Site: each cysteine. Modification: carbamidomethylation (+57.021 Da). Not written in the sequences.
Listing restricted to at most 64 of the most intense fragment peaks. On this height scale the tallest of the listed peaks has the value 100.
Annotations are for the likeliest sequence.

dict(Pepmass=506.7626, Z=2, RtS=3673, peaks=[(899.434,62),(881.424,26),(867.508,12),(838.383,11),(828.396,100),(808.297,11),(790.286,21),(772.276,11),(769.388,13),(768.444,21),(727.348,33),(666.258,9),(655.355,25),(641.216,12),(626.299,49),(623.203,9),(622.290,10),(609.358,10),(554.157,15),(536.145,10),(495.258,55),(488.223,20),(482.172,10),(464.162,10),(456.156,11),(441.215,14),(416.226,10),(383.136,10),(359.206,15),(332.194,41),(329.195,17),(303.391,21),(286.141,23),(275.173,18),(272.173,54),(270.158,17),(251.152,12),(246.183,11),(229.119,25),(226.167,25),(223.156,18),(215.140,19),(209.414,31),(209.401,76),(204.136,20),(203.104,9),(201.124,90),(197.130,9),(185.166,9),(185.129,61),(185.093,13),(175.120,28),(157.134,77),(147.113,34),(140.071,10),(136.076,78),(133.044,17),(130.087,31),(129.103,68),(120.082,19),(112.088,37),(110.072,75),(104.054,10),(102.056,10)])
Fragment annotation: 104.054 is imm M | 129.103 is y1-18 | 130.087 is y1-17 | 136.076 is imm Y | 147.113 is y1 | 157.134 is a2 | 185.093 is int TT-18 | 185.129 is b2 | 203.104 is int TT | 204.136 is y2 | 275.173 is y3 | 332.194 is y4 | 441.215 is y9-18(2+) | 495.258 is y5 | 626.299 is y6 | 727.348 is y7 | 828.396 is y8 | 881.424 is y9-18 | 899.434 is y9
Proposed sequence: IATTMYGAGK
Est. probability: 0.99
Mods: none
Elemental formula: C44H73N11O14S
Theoretical neutral mass: 1011.5059 Da
Error: +4.7 ppm
Backbone bonds with an ion: 9 of 9
Order not shown by the fragments: none

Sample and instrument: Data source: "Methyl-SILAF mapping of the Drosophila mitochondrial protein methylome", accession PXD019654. The sample comes from Drosophila melanogaster. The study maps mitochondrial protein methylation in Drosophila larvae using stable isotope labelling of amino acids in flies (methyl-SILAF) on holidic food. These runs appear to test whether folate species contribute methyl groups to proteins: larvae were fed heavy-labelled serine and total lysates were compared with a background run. Proteins were cut into peptides with trypsin. How were the ions fragmented? By HCD.